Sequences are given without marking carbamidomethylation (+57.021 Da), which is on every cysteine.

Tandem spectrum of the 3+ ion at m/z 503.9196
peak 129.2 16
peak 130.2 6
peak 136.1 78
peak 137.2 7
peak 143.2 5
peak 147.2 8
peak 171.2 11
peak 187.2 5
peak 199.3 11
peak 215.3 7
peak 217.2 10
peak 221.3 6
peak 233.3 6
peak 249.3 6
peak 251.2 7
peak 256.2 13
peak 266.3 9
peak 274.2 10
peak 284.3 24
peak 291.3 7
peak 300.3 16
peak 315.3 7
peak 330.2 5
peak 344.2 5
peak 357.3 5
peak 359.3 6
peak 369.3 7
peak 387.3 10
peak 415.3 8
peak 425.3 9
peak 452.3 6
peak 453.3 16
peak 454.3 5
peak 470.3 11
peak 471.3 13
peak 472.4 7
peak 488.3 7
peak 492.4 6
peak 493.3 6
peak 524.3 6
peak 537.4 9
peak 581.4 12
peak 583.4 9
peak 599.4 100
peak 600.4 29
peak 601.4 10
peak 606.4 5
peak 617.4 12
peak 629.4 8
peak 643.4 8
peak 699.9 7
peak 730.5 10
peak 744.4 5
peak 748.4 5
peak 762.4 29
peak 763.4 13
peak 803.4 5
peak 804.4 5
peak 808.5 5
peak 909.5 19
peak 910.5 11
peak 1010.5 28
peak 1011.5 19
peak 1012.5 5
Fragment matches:
147.2 → y1 +K
284.3 → y2 +H
415.3 → y3 +M
599.4 → y5 +PS
300.3 → y5²⁺
762.4 → y6 +Y
909.5 → y7 +F
1010.5 → y8 +T
171.2 → b2 +LG
387.3 → b4 +SE
748.4 → b7 +ITF
129.2 → y1-H2O
266.3 → y2-H2O
581.4 → y5-H2O
369.3 → b4-H2O
583.4 → b6-H2O
730.5 → b7-H2O
143.2 → a2
136.1 → Y immonium
600.4 → y5 M+1
763.4 → y6 M+1
910.5 → y7 M+1
1011.5 → y8 M+1
Proposed sequence: LGSEITFYPSMHK
Certainty: almost certain, 99%
Not ruled out: -
Modified residues: none | Monoisotopic mass: 1508.7334 Da | Mass error: +2.4 ppm | Backbone bonds with an ion: 9 of 12 | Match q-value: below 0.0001 | Stretches of unproven order: L1-G2, S3-E4, P9-S10

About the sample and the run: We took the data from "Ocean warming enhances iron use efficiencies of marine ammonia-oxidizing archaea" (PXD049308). Origin (species): Nitrosopumilus maritimus SCM1. Experimental condition: strain: SCM1; material: whole cells; medium: trace metal clean medium with 1 mM ammonia. Peptides were generated by digestion with trypsin. Measured on Orbitrap Fusion. Low-resolution MS/MS; allow 0.5 m/z on fragment masses.